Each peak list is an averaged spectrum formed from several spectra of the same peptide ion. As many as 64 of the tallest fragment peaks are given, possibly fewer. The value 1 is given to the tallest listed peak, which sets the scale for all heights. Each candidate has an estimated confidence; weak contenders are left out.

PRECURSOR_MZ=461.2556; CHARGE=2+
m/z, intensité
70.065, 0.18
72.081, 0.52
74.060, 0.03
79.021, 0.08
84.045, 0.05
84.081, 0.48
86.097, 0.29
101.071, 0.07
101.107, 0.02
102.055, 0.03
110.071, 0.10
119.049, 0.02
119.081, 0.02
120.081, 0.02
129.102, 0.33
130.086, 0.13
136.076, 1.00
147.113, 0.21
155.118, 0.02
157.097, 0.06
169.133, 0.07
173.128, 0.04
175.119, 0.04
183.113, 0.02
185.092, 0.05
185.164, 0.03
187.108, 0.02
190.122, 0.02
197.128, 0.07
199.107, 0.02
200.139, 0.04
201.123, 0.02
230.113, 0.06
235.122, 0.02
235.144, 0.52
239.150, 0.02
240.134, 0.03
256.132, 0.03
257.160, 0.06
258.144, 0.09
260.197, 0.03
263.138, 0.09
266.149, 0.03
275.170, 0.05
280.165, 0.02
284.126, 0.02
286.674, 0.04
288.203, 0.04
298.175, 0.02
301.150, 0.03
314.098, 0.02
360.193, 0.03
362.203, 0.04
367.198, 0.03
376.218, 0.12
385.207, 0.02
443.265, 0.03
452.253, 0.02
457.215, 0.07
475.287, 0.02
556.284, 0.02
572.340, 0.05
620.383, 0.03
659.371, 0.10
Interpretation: YVSPVTQK, very high
Chemical formula: C42H68N10O13
Monoisotopic mass: 920.4967 Da
Explained intensity: 79%
Order not fixed by the main ion series: Y1-V2
Peak identities:
136.076 immonium Y
72.081 immonium V
235.144 a2
84.081 immonium K-NH3
129.102 y1-H2O
147.113 y1
70.065 immonium P
130.086 y1-NH3
376.218 y3
659.371 y6
258.144 y2-NH3
263.138 b2
101.071 immonium Q
197.128 int. PV
169.133 int. PV-CO
157.097 int. SP-CO
230.113 int. TQ
257.160 y2-H2O
185.092 int. SP
275.170 y2
84.045 immonium Q-NH3
572.340 y5
286.674 y5(2+)
173.128 int. VT-CO
74.060 immonium T
475.287 y4
201.123 int. VT
385.207 int. SPVT
101.107 immonium K
187.108 int. VS
298.175 int. PVT
183.113 int. VT-H2O
452.253 precursor-H2O(2+)
280.165 int. PVT-H2O

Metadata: The sample analysed here came from Escherichia coli. Frag. method: HCD.